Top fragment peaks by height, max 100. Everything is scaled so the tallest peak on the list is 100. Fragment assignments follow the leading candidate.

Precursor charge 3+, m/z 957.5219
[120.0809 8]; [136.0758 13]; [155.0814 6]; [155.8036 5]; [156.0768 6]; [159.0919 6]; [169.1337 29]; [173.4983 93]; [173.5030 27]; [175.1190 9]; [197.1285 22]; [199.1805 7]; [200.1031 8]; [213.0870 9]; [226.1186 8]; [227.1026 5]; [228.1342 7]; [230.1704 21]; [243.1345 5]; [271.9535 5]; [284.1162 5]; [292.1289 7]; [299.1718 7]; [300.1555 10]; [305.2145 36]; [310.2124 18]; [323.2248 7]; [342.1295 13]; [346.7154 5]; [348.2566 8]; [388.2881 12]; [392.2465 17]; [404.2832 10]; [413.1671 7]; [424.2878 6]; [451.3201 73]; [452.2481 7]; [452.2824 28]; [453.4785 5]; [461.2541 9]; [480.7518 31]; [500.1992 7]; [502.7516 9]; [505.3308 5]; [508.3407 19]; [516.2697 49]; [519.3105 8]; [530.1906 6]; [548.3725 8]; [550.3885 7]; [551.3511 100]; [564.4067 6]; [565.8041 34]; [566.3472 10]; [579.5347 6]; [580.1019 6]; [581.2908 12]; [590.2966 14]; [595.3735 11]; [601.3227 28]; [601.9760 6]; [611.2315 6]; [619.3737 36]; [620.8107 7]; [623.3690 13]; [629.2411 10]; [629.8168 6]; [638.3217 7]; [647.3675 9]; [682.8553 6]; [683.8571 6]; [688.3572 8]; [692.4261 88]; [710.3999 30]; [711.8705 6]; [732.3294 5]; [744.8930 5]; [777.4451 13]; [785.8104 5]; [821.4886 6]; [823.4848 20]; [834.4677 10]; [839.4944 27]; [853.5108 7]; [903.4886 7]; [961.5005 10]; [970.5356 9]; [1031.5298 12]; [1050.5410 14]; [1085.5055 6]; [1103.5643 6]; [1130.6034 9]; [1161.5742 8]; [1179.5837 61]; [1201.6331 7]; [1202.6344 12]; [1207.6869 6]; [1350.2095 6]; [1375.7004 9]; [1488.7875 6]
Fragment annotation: 451.32 [y1], 508.34 [y2], 595.37 [y3], 692.43 [y4], 346.72 [y4(2+)], 839.49 [y5], 970.54 [y6], 452.28 [b1], 551.35 [b2], 777.45 [b4], 834.47 [b5], 1050.54 [b7], 1179.58 [b8], 1375.70 [b10], 1488.79 [b11], 821.49 [y5-H2O], 1103.56 [y18-NH3(2+)], 1201.63 [y20-NH3(2+)], 903.49 [b6-H2O], 1161.57 [b8-H2O], 424.29 [a1], 300.16 [int. LGE], 310.21 [int. PVL], 500.20 [int. PEGSE], 629.24 [int. PEGSEE], 120.08 [immonium F], 305.21 [whole tag]
Assignment: [+304.2071]-FVPEGSEEPVLLGELMFPSGK[+304.2071]
Est. probability: 0.99
PTMs: a TMTpro tag on the N-terminus and a TMTpro tag on K21 | Calculated mass: 2869.5433 Da | Intensity explained: 40% | Precursor neutral mass: 2869.544 Da | Residues the ladder does not order: P3-E4, S6-E7, P9-V10, L12-L15

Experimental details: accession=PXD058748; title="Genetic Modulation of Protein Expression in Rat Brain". The sample was taken from Rattus norvegicus. Conditions of this sample: material: whole brain. Proteins were subjected to digestion with trypsin. Spectra from Orbitrap Fusion, fragmentation method HCD.